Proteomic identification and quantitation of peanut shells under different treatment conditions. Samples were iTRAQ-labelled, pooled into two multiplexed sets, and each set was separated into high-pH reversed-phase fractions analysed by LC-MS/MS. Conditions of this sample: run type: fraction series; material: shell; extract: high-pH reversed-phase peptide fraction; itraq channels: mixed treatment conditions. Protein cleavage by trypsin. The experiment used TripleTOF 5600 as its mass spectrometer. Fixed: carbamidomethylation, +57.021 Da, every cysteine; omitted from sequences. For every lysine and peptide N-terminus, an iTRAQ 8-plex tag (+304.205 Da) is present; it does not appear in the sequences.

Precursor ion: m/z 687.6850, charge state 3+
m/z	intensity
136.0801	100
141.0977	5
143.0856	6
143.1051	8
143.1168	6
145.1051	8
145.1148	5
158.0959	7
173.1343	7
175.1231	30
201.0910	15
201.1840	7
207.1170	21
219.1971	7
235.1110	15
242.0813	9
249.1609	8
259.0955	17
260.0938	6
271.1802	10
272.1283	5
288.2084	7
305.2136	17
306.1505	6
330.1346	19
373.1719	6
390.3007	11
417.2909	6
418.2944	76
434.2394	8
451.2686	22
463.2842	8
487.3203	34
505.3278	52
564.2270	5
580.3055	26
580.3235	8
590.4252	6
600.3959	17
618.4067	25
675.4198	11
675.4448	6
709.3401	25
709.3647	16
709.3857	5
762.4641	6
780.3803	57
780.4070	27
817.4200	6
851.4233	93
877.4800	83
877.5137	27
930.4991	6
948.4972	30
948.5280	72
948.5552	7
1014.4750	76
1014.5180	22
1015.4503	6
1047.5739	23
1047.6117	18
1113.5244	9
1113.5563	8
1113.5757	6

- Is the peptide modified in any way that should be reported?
  No reportable modification.

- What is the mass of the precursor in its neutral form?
  The m/z less the proton mass (1.00728), all multiplied by 3, is 2060.033 Da.

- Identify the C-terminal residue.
  R, that is, arginine.

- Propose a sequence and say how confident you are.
  ISIGSDAVYAAEEYLR 99%

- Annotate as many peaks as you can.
    288.2084 y2 +LR
  451.2686 y3 +Y
  580.3055 y4 +E
  709.3401 y5 +E
  780.3803 y6 +A
  851.4233 y7 +A
  1014.4750 y8 +Y
  1113.5563 y9 +V
  418.2944 b1 +I
  505.3278 b2 +S
  618.4067 b3 +I
  675.4448 b4 +G
  762.4641 b5 +S
  877.4800 b6 +D
  948.5280 b7 +A
  1047.6117 b8 +V
  271.1802 y2-17
  434.2394 y3-17
  487.3203 b2-18
  600.3959 b3-18
  390.3007 a1
  590.4252 a3
  373.1719 internal IGSD
  305.2136 whole tag

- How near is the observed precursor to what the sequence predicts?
  The m/z should be 687.6984 in theory, so the error is -19.4 ppm.

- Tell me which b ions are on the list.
  b1, b2, b3, b4, b5, b6, b7 and b8.